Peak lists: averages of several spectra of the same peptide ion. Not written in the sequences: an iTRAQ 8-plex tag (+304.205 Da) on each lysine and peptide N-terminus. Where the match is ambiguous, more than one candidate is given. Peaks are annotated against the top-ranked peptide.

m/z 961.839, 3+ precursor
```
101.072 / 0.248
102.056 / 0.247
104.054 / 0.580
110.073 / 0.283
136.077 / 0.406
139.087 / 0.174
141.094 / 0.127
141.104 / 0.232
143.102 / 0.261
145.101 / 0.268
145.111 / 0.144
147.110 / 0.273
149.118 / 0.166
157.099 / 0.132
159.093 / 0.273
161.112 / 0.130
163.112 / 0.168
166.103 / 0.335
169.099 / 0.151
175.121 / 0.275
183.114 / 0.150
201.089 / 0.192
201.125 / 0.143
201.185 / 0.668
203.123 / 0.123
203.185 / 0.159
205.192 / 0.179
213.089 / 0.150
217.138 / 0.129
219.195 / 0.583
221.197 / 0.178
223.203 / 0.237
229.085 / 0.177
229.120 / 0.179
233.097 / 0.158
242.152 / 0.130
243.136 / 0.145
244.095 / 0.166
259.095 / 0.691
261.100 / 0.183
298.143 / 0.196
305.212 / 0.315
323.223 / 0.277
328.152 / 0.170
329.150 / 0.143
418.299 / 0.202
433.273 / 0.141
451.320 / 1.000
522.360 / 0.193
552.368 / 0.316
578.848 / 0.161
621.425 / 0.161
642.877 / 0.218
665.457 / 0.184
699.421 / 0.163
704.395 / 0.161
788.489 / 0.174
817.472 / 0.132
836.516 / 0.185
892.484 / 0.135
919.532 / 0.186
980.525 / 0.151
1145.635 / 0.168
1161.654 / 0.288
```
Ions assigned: 101.072 is imm(Q); 102.056 is imm(E); 104.054 is imm(M); 136.077 is imm(Y); 305.212 is tag ion; 433.273 is b1; 451.320 is y1; 552.368 is y2; 665.457 is y3; 788.489 is b4; 919.532 is b5; 1145.635 is y7; 1161.654 is b7
ID: QLLEMLEMVTDMESTYLTK (confidence 0.90)
Mods: only the fixed ones | Elemental formula: C112[13C]14H211N27[15N]2O40S3 | Calculated mass: 2882.4941 Da | Explained intensity: 28% | Protein: Diguanylate cyclase DgcP (dgcP, P76245) | Protein positions: 25-43 | Protein's organism: Escherichia coli

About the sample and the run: The sample was taken from Escherichia coli. Fragmentation used: HCD.